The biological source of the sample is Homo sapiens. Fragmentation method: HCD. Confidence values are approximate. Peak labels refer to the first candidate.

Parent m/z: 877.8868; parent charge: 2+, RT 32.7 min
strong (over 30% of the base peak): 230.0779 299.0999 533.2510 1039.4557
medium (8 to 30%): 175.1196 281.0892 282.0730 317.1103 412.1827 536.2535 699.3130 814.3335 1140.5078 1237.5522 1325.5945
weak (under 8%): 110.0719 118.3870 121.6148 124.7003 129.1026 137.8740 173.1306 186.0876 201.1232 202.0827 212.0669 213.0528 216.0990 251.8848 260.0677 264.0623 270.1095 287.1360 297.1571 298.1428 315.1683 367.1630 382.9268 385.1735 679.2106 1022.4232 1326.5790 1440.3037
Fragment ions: 536.25 y5 | 699.31 y6 +Y | 814.33 y7 +D | 1039.46 y9 +PQ | 1140.51 y10 +T | 1325.59 y12 +AN | 230.08 b2 +DN | 317.11 b3 +S | 129.10 y1-H2O | 1022.42 y9-NH3 | 212.07 b2-H2O | 213.05 b2-NH3 | 299.10 b3-H2O | 412.18 b4-H2O | 202.08 a2 | 173.13 internal SI-CO | 186.09 internal AN | 201.12 internal SI | 216.10 internal NT | 287.14 internal ANT | 297.16 internal NSI-H2O | 315.17 internal NSI
Shortlist:
* DNSIANTPQDYSGNMK (confidence 0.99)
Modified residues: none
Elemental formula: C71H111N21O29S
Monoisotopic mass: 1753.7577 Da
Backbone bonds with an ion: 8 of 15
From protein: Phosphatidylinositol-3-phosphate phosphatase MTMR7 (MTMR7, Q9Y216)
Position in protein: 572-587
Neutral mass: 1753.759 Da
Order taken from the database: D1-N2, A5-N6, P8-Q9, S12-K16